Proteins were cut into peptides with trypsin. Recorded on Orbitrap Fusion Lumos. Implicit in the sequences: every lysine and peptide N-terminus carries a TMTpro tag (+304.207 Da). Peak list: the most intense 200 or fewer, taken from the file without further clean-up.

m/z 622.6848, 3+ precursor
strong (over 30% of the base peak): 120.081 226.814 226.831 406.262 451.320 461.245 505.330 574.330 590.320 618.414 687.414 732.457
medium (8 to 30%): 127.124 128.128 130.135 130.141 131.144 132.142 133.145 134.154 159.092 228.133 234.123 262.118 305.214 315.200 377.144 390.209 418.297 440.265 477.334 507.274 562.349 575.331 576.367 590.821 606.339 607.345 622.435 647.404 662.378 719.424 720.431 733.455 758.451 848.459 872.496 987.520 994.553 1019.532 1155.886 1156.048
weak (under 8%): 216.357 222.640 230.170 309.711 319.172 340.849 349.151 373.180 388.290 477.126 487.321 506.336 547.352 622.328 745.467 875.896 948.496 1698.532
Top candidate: TVINFDNAIIAAGSR (99%)
Calculated monoisotopic mass: 1865.0332 Da; Intensity explained: 60%; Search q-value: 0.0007
Assignments:
y3 319.17
y4 390.21
y5 461.25
y6 574.33
y7 687.41
y8 758.45
y9 872.50
y10 987.52
b1 406.26
b2 505.33
b3 618.41
b4 732.46
b6 994.55
y4-NH3 373.18
b2-H2O 487.32
a2 477.33
int IN 228.13
int NF-CO 234.12
int NF 262.12
int NFD 377.14
imm(F) 120.08
intact tag 305.21
reporter 127.12
reporter 128.13
reporter 130.14
reporter 130.14
reporter 131.14
reporter 132.14
reporter 133.15
reporter 134.15
b2 M+1 506.34
y6 M+1 575.33
b4 M+1 733.46